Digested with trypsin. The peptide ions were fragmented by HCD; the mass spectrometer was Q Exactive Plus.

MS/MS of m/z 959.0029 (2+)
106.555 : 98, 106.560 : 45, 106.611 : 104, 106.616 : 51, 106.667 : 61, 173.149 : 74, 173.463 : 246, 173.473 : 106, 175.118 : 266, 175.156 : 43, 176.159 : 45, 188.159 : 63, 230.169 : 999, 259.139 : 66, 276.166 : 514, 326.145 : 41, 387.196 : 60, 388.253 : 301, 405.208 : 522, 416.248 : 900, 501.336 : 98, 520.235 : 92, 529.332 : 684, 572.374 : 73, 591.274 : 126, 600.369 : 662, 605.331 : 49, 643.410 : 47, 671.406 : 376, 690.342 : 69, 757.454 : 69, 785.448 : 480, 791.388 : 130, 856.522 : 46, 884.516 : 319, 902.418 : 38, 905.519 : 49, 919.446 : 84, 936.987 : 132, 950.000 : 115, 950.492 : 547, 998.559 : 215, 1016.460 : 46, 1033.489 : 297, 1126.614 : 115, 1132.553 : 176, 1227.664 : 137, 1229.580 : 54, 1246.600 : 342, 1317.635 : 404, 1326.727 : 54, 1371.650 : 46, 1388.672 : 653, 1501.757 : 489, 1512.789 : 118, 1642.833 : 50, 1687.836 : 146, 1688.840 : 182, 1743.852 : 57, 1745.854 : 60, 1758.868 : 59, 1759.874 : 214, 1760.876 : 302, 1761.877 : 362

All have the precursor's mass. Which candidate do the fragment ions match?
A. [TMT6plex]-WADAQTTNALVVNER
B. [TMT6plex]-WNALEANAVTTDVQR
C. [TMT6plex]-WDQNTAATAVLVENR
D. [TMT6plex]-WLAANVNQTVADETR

Choice D, [TMT6plex]-WLAANVNQTVADETR.

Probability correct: 99%
Annotation: 175.118 y1+, 276.166 y2+, 405.208 y3+, 520.235 y4+, 591.274 y5+, 690.342 y6+, 791.388 y7+, 919.446 y8+, 1033.489 y9+, 1132.553 y10+, 1246.600 y11+, 1317.635 y12+, 1388.672 y13+, 1501.757 y14+, 416.248 b1+, 529.332 b2+, 600.369 b3+, 671.406 b4+, 785.448 b5+, 884.516 b6+, 998.559 b7+, 1126.614 b8+, 1227.664 b9+, 1326.727 b10+, 1512.789 b12+, 259.139 y2-NH3+, 387.196 y3-H2O+, 902.418 y8-NH3+, 1016.460 y9-NH3+, 1229.580 y11-NH3+, 1371.650 y13-NH3+, 388.253 a1+, 501.336 a2+, 572.374 a3+, 643.410 a4+, 757.454 a5+, 856.522 a6+, 950.000 precursor-H2O++, 950.492 precursor-NH3++, 230.169 cleaved tag